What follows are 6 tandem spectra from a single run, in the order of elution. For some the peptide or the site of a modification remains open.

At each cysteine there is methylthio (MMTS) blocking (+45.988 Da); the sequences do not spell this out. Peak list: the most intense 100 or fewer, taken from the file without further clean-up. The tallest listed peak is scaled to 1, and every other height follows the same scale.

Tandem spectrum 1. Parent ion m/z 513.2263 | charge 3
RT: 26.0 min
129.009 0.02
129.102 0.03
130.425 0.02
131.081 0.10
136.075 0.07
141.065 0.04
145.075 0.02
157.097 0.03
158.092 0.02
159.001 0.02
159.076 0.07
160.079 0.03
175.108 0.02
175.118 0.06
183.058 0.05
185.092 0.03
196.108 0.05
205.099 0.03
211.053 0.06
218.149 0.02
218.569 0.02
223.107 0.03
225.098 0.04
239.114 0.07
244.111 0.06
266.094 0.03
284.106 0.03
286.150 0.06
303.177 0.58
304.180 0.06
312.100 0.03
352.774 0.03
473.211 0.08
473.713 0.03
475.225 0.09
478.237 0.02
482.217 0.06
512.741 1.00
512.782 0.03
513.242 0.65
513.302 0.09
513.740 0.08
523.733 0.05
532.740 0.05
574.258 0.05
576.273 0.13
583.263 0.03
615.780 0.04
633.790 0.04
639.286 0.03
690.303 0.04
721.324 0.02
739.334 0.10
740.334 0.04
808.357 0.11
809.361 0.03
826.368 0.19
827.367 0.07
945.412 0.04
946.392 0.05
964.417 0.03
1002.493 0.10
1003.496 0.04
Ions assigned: none made
Likeliest peptide: not identified

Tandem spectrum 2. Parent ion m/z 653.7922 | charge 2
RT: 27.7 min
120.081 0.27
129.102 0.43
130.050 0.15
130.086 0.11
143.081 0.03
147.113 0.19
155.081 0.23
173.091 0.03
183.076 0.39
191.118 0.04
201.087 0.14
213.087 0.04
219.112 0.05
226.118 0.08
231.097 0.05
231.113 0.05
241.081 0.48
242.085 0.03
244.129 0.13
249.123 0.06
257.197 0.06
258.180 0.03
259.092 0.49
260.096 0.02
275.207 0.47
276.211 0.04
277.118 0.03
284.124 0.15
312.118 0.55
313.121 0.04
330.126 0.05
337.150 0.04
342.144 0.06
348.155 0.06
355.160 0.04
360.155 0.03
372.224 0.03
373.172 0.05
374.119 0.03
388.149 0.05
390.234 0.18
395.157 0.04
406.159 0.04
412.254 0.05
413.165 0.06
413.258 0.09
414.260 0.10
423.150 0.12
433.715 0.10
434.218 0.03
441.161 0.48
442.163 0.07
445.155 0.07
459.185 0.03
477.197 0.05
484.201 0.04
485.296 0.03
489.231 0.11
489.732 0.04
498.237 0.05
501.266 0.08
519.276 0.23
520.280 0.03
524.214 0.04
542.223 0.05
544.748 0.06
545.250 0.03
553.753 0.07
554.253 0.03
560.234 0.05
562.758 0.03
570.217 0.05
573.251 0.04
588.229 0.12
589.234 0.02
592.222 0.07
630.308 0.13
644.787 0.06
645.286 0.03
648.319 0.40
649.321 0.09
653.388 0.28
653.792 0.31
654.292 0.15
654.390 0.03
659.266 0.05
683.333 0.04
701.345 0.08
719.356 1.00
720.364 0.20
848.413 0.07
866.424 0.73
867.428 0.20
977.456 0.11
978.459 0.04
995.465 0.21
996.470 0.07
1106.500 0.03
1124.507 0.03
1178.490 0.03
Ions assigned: y1 (147.113), y2 (275.207), y3 (390.234), y4 (519.276), y5 (648.319), y6 (719.356), y7 (866.424), y7(2+) (433.715), y8 (995.465), y8(2+) (498.237), y9 (1106.500), y9(2+) (553.753), b2 (201.087), b3 (312.118), b4 (441.161), b5 (588.229), b6 (659.266), y1-18 (129.102), y1-17 (130.086), y2-18 (257.197), y2-17 (258.180), y3-18 (372.224), y4-18 (501.266), y5-18 (630.308), y6-18 (701.345), y7-18 (848.413), y8-18 (977.456), y8-18(2+) (489.231), y9-18(2+) (544.748), b2-18 (183.076), b4-18 (423.150), b5-18 (570.217), a2 (173.091), a3 (284.124), a4 (413.165), a5 (560.234), prec-18(2+) (644.787), prec(2+) (653.792), FA-28 internal (191.118), E[Dehydrated]E-28 internal (213.087), FA internal (219.112), EE-28 internal (231.097), E[Dehydrated]E internal (241.081), DK internal (244.129), EF-28 internal (249.123), EE internal (259.092), EF internal (277.118), AEE internal (330.126), EFA internal (348.155), EDK-18 internal (355.160), EDK internal (373.172), EED internal (374.119), E[Dehydrated]EF internal (388.149), AEED internal (445.155), AE[Dehydrated]EF internal (459.185), EFAE internal (477.197), immonium F (120.081), E[Dehydrated]E internal M+1 (242.085), EE internal M+1 (260.096), y2 M+1 (276.211), b3 M+1 (313.121), y7(2+) M+1 (434.218), b4 M+1 (442.163), y8-18(2+) M+1 (489.732), y4 M+1 (520.280), y9-18(2+) M+1 (545.250), y9(2+) M+1 (554.253), b5 M+1 (589.234), prec-18(2+) M+1 (645.286), y5 M+1 (649.321), prec(2+) M+1 (654.292), y6 M+1 (720.364), y7 M+1 (867.428), y8-18 M+1 (978.459), y8 M+1 (996.470)
Likeliest peptide: EAE[Dehydrated]EFAEEDKK - 85%

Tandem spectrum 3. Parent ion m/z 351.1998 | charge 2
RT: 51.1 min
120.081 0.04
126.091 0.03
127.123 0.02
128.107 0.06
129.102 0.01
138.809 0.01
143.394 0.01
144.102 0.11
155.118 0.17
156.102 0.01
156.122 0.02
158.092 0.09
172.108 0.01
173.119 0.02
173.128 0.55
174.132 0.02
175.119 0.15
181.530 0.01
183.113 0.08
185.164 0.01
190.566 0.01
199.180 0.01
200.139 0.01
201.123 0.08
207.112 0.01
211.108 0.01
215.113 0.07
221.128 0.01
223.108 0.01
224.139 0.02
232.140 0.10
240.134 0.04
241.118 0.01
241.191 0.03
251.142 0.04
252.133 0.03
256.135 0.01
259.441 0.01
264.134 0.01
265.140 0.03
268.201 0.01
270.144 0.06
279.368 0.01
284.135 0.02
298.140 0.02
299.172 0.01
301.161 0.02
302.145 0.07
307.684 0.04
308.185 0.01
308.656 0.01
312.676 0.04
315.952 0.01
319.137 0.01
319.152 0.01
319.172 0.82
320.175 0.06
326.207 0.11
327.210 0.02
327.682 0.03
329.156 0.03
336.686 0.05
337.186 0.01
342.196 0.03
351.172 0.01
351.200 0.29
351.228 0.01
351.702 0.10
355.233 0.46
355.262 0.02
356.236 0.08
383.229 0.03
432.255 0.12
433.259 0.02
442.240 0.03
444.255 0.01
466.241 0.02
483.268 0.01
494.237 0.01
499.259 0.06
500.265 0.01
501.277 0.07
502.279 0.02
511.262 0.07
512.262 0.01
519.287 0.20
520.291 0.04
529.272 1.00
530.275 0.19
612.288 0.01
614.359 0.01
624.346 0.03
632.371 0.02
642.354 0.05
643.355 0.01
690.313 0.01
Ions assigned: y1 (175.119), y2 (232.140), y3 (319.172), y4 (432.255), y5 (519.287), y6 (632.371), b2 (183.113), b3 (270.144), b4 (383.229), y1-17 (158.092), y2-17 (215.113), y3-18 (301.161), y3-17 (302.145), y5-18 (501.277), y5-18(2+) (251.142), y6-18 (614.359), y6-18(2+) (307.684), b3-18 (252.133), a2 (155.118), a4 (355.233), prec-18(2+) (342.196), prec(2+) (351.200), IS-28 internal (173.128), IS internal (201.123), a2 M+1 (156.122), IS-28 internal M+1 (174.132), y6-18(2+) M+1 (308.185), y3 M+1 (320.175), prec(2+) M+1 (351.702), a4 M+1 (356.236), y4 M+1 (433.259), y5-18 M+1 (502.279), y5 M+1 (520.291)
Likeliest peptide: S[Dehydrated]ISLSGR - 65% / SIS[Dehydrated]LSGR - 25%
Localization is not certain.

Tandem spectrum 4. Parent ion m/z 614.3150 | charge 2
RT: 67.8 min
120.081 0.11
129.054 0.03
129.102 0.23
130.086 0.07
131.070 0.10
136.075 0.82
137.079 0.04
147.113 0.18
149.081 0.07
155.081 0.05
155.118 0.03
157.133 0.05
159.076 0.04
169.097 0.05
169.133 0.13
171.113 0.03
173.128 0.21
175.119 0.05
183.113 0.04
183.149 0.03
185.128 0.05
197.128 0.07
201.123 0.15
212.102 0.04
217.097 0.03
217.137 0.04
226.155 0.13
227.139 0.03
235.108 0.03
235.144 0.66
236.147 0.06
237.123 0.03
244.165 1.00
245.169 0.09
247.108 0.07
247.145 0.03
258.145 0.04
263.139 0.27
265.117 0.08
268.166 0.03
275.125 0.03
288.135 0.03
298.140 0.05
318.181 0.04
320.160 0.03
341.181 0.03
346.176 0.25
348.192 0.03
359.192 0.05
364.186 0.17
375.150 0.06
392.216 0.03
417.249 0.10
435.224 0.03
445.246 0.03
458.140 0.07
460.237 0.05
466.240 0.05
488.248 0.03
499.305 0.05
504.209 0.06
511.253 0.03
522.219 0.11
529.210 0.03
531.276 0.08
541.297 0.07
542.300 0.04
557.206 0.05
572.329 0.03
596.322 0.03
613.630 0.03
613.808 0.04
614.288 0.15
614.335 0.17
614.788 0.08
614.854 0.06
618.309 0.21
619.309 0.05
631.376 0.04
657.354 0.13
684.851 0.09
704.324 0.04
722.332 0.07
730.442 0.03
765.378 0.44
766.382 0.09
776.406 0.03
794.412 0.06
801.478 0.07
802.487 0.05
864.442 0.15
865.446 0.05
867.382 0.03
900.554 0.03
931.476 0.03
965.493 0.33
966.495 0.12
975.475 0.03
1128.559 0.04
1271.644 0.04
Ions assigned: y1 (147.113), y2 (244.165), y3 (359.192), y4 (460.237), y5 (531.276), y6 (618.309), y7 (765.378), y8 (864.442), y9 (965.493), y10 (1128.559), b2 (263.139), b3 (364.186), y1-18 (129.102), y1-17 (130.086), y2-18 (226.155), y2-17 (227.139), y3-18 (341.181), b3-18 (346.176), b4-18 (445.246), a2 (235.144), SA internal (159.076), TV-28 internal (173.128), TV-18 internal (183.113), TV internal (201.123), FS-18 internal (217.097), FS internal (235.108), YT-28 internal (237.123), YT-18 internal (247.108), VF internal (247.145), YT internal (265.117), TVF internal (348.192), SATD internal (375.150), TVFS internal (435.224), YTVF internal (511.253), immonium F (120.081), immonium Y (136.075), immonium Y M+1 (137.079), a2 M+1 (236.147), y2 M+1 (245.169), y6 M+1 (619.309), y7 M+1 (766.382), y8 M+1 (865.446), y9 M+1 (966.495)
Likeliest peptide: VYTVFSATDPK - 99%

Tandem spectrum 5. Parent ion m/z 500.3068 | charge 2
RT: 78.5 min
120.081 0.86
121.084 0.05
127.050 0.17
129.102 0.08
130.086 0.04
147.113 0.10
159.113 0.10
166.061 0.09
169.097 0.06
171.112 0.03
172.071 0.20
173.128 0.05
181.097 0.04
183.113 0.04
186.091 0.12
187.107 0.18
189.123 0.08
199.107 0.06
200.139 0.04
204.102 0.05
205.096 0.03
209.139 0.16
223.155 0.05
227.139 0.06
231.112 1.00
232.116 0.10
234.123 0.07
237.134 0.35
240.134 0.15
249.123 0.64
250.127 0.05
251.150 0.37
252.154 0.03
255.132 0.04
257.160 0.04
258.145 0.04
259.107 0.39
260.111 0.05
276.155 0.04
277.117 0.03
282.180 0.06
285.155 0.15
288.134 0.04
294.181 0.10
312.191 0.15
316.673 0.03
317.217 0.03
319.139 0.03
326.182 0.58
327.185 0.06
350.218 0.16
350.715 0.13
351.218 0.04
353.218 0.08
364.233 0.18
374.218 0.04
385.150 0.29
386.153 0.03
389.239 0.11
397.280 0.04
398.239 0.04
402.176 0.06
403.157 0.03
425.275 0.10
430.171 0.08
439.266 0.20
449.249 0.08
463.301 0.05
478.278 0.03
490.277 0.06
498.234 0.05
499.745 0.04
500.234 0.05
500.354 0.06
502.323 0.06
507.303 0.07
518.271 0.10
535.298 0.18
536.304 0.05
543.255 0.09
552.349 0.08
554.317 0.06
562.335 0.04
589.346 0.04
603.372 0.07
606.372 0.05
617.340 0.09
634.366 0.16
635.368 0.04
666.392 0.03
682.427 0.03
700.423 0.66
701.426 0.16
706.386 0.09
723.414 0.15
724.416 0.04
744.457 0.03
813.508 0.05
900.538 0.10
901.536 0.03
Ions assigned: y1 (147.113), y2 (276.155), y3 (389.239), y4 (502.323), y5 (603.372), y6 (700.423), y6(2+) (350.715), y7 (813.508), y8 (900.538), b2 (187.107), y1-18 (129.102), y1-17 (130.086), y2-18 (258.145), b2-18 (169.097), b3-18 (282.180), a2 (159.113), y6(2+) M+1 (351.218), y6 M+1 (701.426), y8 M+1 (901.536)
Likeliest peptide: VSIPTILEK - 99%

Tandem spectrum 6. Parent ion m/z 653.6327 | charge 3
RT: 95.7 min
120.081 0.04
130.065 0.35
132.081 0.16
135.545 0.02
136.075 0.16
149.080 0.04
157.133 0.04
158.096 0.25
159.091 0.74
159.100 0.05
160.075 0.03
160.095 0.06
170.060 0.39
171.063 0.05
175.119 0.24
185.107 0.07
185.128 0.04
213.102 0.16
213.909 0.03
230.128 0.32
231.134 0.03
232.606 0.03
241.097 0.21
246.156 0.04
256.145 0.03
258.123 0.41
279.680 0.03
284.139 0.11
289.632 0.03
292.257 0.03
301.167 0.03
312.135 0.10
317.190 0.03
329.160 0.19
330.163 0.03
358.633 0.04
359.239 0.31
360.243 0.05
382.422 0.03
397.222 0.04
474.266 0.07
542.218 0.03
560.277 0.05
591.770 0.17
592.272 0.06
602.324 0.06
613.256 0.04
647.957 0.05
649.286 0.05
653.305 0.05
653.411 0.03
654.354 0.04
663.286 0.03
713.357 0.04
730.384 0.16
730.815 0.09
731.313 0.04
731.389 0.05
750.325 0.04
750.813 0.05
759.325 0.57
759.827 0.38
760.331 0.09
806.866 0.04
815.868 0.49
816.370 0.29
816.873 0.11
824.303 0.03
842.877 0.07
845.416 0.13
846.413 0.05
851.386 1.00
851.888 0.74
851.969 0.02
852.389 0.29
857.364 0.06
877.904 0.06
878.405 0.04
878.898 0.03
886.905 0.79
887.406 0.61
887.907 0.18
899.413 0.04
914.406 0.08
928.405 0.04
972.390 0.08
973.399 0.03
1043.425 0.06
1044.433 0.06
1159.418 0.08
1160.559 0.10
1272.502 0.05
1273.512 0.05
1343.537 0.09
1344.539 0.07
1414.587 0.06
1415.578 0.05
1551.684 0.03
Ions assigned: y1 (175.119), y2 (246.156), y3 (359.239), y4 (474.266), y5 (602.324), y6 (730.384), y7 (845.416), y10(2+) (591.770), y11(2+) (649.286), y12(2+) (730.815), y13(2+) (759.325), y14(2+) (815.868), y15(2+) (851.386), y16(2+) (886.905), b2 (258.123), b3 (329.160), y6-17 (713.357), y13-18(2+) (750.325), y13-17(2+) (750.813), y14-18(2+) (806.866), y15-17(2+) (842.877), y16-18(2+) (877.904), a2 (230.128), a3 (301.167), prec-17(3+) (647.957), AL-28 internal (157.133), AL internal (185.128), immonium Y (136.075), immonium W (159.091), immonium W M+1 (160.095), a2 M+1 (231.134), b3 M+1 (330.163), y3 M+1 (360.243), y10(2+) M+1 (592.272), y12(2+) M+1 (731.313), y6 M+1 (731.389), y13(2+) M+1 (759.827), y13(2+) M+2 (760.331), y14(2+) M+1 (816.370), y14(2+) M+2 (816.873), y7 M+1 (846.413), y15(2+) M+1 (851.888), y15(2+) M+2 (852.389), y16-18(2+) M+1 (878.405), y16(2+) M+1 (887.406), y16(2+) M+2 (887.907)
Likeliest peptide: WAALGYDISDDQQDIAR, carrying a sodium ion in place of a proton (+21.982 Da) at an undetermined site - 90%

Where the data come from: The analysed material came from Marchantia polymorpha. Protein cleavage by trypsin. Tandem mass spectra were obtained on Orbitrap Exploris 480 by means of HCD fragmentation.